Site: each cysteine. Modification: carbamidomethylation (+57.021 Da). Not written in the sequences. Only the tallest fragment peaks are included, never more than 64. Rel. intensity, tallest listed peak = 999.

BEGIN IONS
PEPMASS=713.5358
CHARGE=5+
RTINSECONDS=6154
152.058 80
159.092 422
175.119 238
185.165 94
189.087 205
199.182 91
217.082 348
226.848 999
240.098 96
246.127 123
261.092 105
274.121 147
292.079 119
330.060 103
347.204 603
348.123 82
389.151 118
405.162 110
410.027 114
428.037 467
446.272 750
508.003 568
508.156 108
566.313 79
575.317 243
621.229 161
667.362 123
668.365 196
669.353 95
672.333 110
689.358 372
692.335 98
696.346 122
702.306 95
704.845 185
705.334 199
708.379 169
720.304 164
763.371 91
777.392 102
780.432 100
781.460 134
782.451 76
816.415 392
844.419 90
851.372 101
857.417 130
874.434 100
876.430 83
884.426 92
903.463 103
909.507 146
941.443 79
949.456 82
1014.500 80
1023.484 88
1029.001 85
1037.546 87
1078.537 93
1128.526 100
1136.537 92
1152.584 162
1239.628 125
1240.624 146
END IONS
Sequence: SEMCLVMEQMGLVVEAHHHEVATAGQNEVATR (90%)
PTMs: only the fixed ones
Molecular formula: C147H239N45O50S4
Monoisotopic mass: 3562.6425 Da
Precursor mass error: +0.0 ppm
Matched intensity: 32%
Bond coverage: 10 of 31
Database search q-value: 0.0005
Source protein: Glutamine synthetase (glnA, P0A9C7)
Residues: 194-225
Species: Escherichia coli
Observed mass: 3562.643 Da
Residues the ladder does not order: S1-E2, L5-V6, M7-A24, G25-Q26, A30-T31
Marked peaks:
mz,ion
175.119,y1
347.204,y3
446.272,y4
575.317,y5
689.358,y6
874.434,y8
217.082,b2
348.123,b3
508.156,b4
720.304,b6
672.333,y6-17
857.417,y8-17
189.087,a2
389.151,internal MEQ
405.162,internal MCL

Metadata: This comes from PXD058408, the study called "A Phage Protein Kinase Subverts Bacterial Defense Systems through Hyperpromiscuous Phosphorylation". Organism(s): Escherichia coli. Experimental condition: material: cells. Cleavage enzyme: trypsin. Method used for fragmentation: HCD.